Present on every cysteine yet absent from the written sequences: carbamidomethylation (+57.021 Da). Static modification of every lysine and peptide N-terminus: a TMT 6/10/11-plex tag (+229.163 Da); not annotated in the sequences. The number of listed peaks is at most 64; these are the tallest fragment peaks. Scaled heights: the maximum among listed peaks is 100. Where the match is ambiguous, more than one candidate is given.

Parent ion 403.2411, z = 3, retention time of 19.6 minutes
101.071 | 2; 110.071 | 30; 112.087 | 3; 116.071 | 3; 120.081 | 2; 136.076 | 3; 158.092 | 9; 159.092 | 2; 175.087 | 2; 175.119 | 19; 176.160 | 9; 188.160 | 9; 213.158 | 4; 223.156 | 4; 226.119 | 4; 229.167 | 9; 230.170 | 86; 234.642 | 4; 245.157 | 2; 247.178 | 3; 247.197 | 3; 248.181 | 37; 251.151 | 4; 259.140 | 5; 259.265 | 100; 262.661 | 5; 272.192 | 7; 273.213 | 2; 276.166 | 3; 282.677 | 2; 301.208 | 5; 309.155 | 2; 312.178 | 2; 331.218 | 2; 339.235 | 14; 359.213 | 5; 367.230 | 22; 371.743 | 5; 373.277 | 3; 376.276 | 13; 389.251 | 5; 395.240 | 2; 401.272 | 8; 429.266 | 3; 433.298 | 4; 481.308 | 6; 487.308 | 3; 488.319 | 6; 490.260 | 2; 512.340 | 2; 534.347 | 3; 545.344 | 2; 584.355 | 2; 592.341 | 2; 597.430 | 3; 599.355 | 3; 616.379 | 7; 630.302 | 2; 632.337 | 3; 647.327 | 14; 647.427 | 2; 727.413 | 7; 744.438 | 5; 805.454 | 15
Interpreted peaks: y1+ +R at 175.12 | y2+ +T at 276.17 | y3+ +L at 389.25 | y4+ +V at 488.32 | y5+ +Q at 616.38 | y6+ +Q at 744.44 | b1+ +H at 367.23 | b3+ +PQ at 592.34 | y1-NH3+ at 158.09 | y2-NH3+ at 259.14 | y5-NH3+ at 599.36 | y6-NH3+ at 727.41 | a1+ at 339.24 | Imm-Q at 101.07 | Imm-H at 110.07 | Imm-R-NH3 at 112.09 | whole tag at 230.17
Interpretation: HPQQVLTR [99%]
Molecular formula: C50[13C]4H91N16[15N]O14
Calculated monoisotopic mass: 1206.7036 Da
Precursor error: -1.8 ppm
Share of listed intensity explained: 40%
Bond coverage: 7 of 7
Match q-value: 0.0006
From protein: Uncharacterized transcriptional regulatory protein YkoG (ykoG, O34903)
Location: 170-177
Taxon: Bacillus subtilis
Observed mass: 1206.701 Da
Order taken from the database: none

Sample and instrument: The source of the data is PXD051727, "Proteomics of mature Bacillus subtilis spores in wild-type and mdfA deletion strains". Sample: Bacillus subtilis PY79. Digestion enzyme: trypsin. The instrument was Orbitrap Fusion.